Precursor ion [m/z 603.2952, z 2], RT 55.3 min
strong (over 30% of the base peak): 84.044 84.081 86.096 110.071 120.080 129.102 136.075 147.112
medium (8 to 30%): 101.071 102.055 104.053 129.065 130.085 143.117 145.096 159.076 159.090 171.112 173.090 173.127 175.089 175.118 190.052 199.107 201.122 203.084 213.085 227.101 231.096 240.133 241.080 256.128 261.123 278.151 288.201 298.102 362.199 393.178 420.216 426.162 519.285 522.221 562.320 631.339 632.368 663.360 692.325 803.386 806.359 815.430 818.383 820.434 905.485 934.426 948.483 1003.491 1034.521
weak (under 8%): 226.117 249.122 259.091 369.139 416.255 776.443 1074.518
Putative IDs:
1. LGTGANGIEDMK (0.99)
Molecular formula: C49H84N14O19S
Calculated mass: 1204.5758 Da
Precursor error: +0.0 ppm
Bond coverage: 8 of 11
Source protein: non-specific serine/threonine protein kinase (MEDL_26216, A0A8S3RZG8)
Residues: 302-313
Precursor neutral mass: 1204.576 Da
Peaks accounted for: 84.044 is E-H2O immonium, 84.081 is K-NH3 immonium, 86.096 is L/I immonium, 102.055 is E immonium, 104.053 is M immonium, 129.102 is y1-H2O, 130.085 is y1-NH3, 143.117 is a2, 147.112 is y1, 171.112 is b2, 261.123 is y2-NH3, 278.151 is y2, 393.178 is y3, 522.221 is y4, 692.325 is y6, 806.359 is y7, 934.426 is y9
Likely co-fragmented peptide: TAEELTSLSQK (2+), giving 173.090 is b2, 362.199 is y3, 562.320 is y5, 663.360 is y6, 776.443 is y7, 905.485 is y8

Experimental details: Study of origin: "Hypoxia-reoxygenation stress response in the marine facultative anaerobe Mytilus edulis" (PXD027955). The origin of the sample is Mytilus edulis. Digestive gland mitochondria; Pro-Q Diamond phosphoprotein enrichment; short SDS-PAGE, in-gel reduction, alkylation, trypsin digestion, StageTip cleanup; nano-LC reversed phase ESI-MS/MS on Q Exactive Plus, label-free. The sample: material: digestive gland mitochondria; extract: phosphoprotein enrichment; treatment: normoxic control. Digestion: trypsin.